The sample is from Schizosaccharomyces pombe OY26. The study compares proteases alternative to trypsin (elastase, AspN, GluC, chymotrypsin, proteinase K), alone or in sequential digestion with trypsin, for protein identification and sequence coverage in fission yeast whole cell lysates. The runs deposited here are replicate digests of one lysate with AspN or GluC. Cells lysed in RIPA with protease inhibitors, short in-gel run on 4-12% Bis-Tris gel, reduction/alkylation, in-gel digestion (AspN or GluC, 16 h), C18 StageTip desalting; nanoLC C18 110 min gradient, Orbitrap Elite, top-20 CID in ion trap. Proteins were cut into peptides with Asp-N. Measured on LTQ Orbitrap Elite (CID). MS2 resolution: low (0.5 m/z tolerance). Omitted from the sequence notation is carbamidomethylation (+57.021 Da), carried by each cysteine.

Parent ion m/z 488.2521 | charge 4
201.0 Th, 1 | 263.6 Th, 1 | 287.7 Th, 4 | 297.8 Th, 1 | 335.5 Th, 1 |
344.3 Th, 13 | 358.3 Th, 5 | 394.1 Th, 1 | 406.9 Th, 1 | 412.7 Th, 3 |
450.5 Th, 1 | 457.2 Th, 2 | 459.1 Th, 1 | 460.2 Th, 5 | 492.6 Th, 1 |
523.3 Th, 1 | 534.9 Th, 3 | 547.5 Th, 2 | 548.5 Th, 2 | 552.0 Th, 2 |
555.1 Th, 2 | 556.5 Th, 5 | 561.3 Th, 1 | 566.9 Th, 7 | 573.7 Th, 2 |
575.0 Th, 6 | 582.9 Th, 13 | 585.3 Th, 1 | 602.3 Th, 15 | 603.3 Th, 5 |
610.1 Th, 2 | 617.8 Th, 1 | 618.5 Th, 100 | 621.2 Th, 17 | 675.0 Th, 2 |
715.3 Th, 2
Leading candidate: DLKNMIAAAREAREQYA
Match confidence: fairly confident
Error: +0.2 ppm; Share of listed intensity explained: 69%; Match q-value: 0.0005; Species: Schizosaccharomyces pombe
Peak assignments: b(6) 2+ at 358.3 | y(11) 3+ at 412.7 | y(9) 2+ at 547.5 | y(10) 2+ at 582.9 | b(5) at 602.3 | b(5) isotope at 603.3 | y(11) 2+ at 618.5 | b(16) 3+ at 621.2 | y(12) 2+ at 675.0